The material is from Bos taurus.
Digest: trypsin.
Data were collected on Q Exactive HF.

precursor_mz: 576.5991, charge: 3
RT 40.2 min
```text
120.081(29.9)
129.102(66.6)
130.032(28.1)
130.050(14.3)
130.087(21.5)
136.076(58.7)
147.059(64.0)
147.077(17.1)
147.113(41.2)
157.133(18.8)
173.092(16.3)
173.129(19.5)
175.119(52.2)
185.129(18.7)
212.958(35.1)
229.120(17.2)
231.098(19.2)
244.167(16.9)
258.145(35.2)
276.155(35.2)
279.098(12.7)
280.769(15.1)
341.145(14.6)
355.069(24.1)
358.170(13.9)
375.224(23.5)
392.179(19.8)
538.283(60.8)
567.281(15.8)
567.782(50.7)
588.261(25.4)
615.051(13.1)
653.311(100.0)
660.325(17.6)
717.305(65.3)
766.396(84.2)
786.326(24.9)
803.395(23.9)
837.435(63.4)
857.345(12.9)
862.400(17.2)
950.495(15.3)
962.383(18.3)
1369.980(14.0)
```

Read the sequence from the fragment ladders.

In neutral form, the 3+ precursor at m/z 576.5991 has a mass of 1726.775 Da.

The y ions, taken from the C-terminus, build up from water plus a proton (19.018):
y1 147.113: +128.095 = K
y2 276.155: +129.042 = E
y3 375.224: +99.069 = V
y4 538.283: +163.059 = Y
y5 653.311: +115.028 = D
y6 766.396: +113.085 = L/I
y7 837.435: +71.039 = A
Gap from the last y ion to MH+: 890.35 = an unassigned stretch

The b-ion series, read from the N-terminus, with a start of 1.007 (one proton):
b ion 358.170: +357.163 = an unassigned stretch
b ion 588.261: +230.091 = perhaps E + T, or M + V (order unknown)
b ion 717.305: +129.044 = E
b ion 962.383: +245.078 = perhaps A + C(+71.04), or M + N (order unknown)

Joining the ladders at b 717.305 and y 837.435: 174.05 = C(+71.04)

Sequence with mass gaps: (357.163 Da)(230.091 Da)EC[+71.0371]ALDYVEK. L is written for L/I.

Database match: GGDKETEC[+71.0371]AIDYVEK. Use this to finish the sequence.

GGDK weighs 357.165, for the gap of 357.163.
ET weighs 230.090, for the gap of 230.091.
The peptide's calculated mass is 1726.772 Da.

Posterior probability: 0.99
Ion assignments: 653.311 [y5] | 766.396 [y6] | 129.102 [y1-18] | 717.305 [b7] | 837.435 [y7] | 538.283 [y4] | 136.076 [immonium Y] | 147.113 [y1] | 258.145 [y2-18] | 276.155 [y2] | 588.261 [b6] | 375.224 [y3] | 130.087 [y1-17] | 392.179 [internal IDY] | 231.098 [internal ET] | 157.133 [internal AI-28] | 185.129 [internal AI] | 962.383 [b9] | 229.120 [internal ID] | 341.145 [b4-17] | 358.170 [b4] | 279.098 [internal DY]